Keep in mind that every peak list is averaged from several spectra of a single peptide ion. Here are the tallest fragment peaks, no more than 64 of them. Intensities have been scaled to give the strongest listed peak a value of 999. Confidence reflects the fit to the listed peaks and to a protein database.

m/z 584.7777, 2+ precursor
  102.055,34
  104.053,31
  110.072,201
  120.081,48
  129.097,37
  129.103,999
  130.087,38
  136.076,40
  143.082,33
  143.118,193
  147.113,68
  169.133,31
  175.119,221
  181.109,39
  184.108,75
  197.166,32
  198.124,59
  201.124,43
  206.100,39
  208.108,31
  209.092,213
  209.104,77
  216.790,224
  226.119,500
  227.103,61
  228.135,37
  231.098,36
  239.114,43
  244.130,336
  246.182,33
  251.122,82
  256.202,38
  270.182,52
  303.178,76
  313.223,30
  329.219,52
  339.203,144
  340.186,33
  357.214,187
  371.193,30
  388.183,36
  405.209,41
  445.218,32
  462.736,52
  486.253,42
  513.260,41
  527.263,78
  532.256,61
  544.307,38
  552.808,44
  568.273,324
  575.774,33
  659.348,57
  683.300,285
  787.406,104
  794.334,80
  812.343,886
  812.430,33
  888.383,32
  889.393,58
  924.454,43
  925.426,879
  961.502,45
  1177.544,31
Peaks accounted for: 175.119: y1 | 405.209: y3 | 568.273: y4 | 683.300: y5 | 812.343: y6 | 925.426: y7 | 527.263: y8++ | 244.130: b2 | 357.214: b3 | 486.253: b4 | 388.183: y3-NH3 | 794.334: y6-H2O | 226.119: b2-H2O | 227.103: b2-NH3 | 339.203: b3-H2O | 340.186: b3-NH3 | 329.219: a3 | 575.774: prec-H2O++ | 231.098: int. TE | 102.055: imm. E | 136.076: imm. Y
Peptide call: DKIEDYTER - firm, 99%
PTMs: none; Molecular formula: C49H77N13O20; Intensity explained: 55%; Bond coverage: 7 of 8; Stretches of unproven order: T7-E8

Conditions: The sample was obtained from Escherichia coli. Dissociation method: HCD.